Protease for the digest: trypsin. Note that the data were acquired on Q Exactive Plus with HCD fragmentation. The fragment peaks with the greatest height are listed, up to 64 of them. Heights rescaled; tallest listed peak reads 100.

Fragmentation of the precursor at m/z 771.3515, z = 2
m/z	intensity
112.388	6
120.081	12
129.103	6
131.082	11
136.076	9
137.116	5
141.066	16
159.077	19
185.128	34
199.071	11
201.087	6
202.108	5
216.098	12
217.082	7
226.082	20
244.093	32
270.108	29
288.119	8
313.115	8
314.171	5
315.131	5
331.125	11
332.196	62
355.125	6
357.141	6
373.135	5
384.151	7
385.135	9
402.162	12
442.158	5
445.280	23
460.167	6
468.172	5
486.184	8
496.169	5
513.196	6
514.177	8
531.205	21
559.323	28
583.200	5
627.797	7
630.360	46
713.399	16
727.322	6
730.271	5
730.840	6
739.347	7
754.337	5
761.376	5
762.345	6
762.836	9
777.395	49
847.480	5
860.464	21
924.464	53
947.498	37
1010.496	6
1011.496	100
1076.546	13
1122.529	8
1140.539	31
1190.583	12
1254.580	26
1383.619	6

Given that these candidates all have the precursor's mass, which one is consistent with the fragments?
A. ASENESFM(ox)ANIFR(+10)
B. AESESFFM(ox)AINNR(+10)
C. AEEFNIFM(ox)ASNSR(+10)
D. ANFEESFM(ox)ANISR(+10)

It is A, ASENESFM(ox)ANIFR(+10). Ion types: b and y; matched: 16 for A, 5 for B, 2 for C and 1 for D.

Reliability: secure
What each peak is:
ion	m/z
imm(F)	120.08
a2	131.08
b2-H2O	141.07
b2	159.08
y1	185.13
internal-SE-H2O	199.07
internal-EN-CO	216.10
internal-SE	217.08
internal-EN-H2O	226.08
internal-EN	244.09
b3-H2O	270.11
b3	288.12
internal-SEN-H2O	313.12
internal-SEN	331.13
y2	332.20
internal-ENE-H2O	355.13
internal-ENE	373.14
b4-H2O	384.15
b4-NH3	385.14
b4	402.16
y3	445.28
internal-SENE	460.17
b5-H2O	513.20
b5-NH3	514.18
b5	531.21
y4	559.32
y10++	627.80
y5	630.36
y6-CH4SO	713.40
y12-NH3++	727.32
prec-CH4SO++	739.35
prec-H2O++	762.35
prec-NH3++	762.84
y6	777.40
y7-CH4SO	860.46
y7	924.46
y8-CH4SO	947.50
y8	1011.50
y9-CH4SO	1076.55
y9-H2O	1122.53
y9	1140.54
y10-CH4SO	1190.58
y10	1254.58
y11	1383.62